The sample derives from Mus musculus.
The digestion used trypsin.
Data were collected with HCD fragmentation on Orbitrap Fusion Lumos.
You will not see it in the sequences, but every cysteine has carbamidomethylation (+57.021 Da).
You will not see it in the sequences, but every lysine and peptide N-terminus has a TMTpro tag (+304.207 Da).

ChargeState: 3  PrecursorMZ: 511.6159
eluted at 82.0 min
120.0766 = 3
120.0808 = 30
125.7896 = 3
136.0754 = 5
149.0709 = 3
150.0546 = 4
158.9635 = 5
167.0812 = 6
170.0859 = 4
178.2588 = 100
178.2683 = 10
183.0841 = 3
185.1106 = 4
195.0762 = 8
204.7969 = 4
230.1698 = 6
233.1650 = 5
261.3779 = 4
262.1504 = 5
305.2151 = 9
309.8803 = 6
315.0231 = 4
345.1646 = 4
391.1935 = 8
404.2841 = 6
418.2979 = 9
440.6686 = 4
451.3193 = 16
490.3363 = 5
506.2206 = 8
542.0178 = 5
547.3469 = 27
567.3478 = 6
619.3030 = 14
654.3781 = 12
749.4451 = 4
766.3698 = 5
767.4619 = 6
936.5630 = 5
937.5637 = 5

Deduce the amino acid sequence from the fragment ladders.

Charge 3+ and m/z 511.6159 put the neutral mass of the precursor at 1531.826 Da.

We read the y series from the C-terminus, starting from water plus a proton (19.018):
y2 262.1504: +243.1326 = possibly R + S
y3 391.1935: +129.0431 = E
y4 506.2206: +115.0271 = D
y5 619.3030: +113.0824 = L/I
y6 766.3698: +147.0668 = F
From the final y ion to the full peptide (MH+): 766.46 = a gap that this step does not resolve

Here is the b series, read from the N-terminus and starting from a proton (1.007):
b1 404.2841: +403.2768 = V with the terminal +304.21
b2 567.3478: +163.0637 = Y
b3 654.3781: +87.0303 = S
b4 767.4619: +113.0838 = L/I

Partial sequence: VYSLFLDE<243.1326>. Read L as L or I.

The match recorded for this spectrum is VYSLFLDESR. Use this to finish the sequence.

243.1326 Da is SR, whose residues add up to 243.133.
Total: 1531.821 Da calculated, 1531.826 Da from the precursor.

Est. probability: 0.99
Ion assignments: 120.08 -> Imm-F, 619.30 -> y5, 654.38 -> b3, 305.22 -> whole tag, 506.22 -> y4, 391.19 -> y3, 767.46 -> b4, 567.35 -> b2, 404.28 -> b1, 766.37 -> y6, 136.08 -> Imm-Y, 262.15 -> y2, 749.45 -> b4-H2O